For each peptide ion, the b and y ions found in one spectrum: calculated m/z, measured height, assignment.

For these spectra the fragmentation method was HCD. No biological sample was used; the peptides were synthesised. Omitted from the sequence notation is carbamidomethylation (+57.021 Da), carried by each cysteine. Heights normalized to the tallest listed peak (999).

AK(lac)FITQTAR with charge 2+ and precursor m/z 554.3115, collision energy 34
175.119 83 y1
246.156 21 y2
272.160 356 b2
317.184 8 b5²⁺
347.204 36 y3
419.229 116 b3
475.262 60 y4
518.793 11 y8²⁺
576.310 307 y5
689.394 355 y6
836.462 999 y7
1036.579 9 y8

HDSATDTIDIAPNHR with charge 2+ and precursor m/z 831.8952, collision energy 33
175.119 880 y1
253.093 999 b2
340.125 164 b3
411.162 195 b4
523.274 280 y4
594.311 359 y5
627.237 152 b6
707.395 452 y6
728.285 60 b7
822.422 317 y7
935.506 176 y8
956.396 127 b9
1036.553 381 y9
1069.480 119 b10
1140.517 98 b11
1151.580 163 y10
1252.628 168 y11
1323.665 232 y12
1410.697 425 y13
1525.724 256 y14

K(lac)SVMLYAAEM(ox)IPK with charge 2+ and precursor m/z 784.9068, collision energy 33
147.113 375 y1
244.166 622 y2
288.155 417 b2
357.250 89 y3
387.224 999 b3
504.285 64 y4
518.264 122 b4
633.328 118 y5
704.365 185 y6
775.402 281 y7
938.465 451 y8
1051.549 289 y9
1182.590 250 y10
1281.658 103 y11
1368.690 88 y12

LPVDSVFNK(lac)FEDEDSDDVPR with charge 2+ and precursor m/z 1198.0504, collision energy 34
175.119 800 y1
211.144 466 b2
272.172 765 y2
371.240 999 y3
425.239 319 b4
486.267 611 y4
512.271 153 b5
688.326 519 y6
897.907 157 b15²⁺
932.396 387 y8
1047.422 236 y9
1176.465 269 y10
1323.534 399 y11
1637.693 189 y13
1784.761 228 y14

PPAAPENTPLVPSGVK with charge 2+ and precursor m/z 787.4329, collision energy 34
147.113 331 y1
195.113 14 b2
266.150 16 b3
586.356 30 y6
677.325 38 b7
778.373 39 b8
988.510 47 b10
1087.578 999 b11
1184.631 140 b12

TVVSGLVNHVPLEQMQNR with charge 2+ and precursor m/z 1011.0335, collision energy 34
175.119 40 y1
201.123 138 b2
289.162 11 y2
300.192 28 b3
417.220 21 y3
444.245 39 b5
548.261 33 y4
557.329 52 b6
656.398 33 b7
676.320 92 y5
732.872 11 y12²⁺
770.441 14 b8
805.362 27 y6
861.441 39 y15²⁺
907.500 193 b9
910.975 25 y16²⁺
1006.568 101 b10
1015.499 999 y8
1114.567 197 y9
1251.626 154 y10
1365.669 204 y11
1464.738 92 y12
1634.843 20 y14
1721.875 41 y15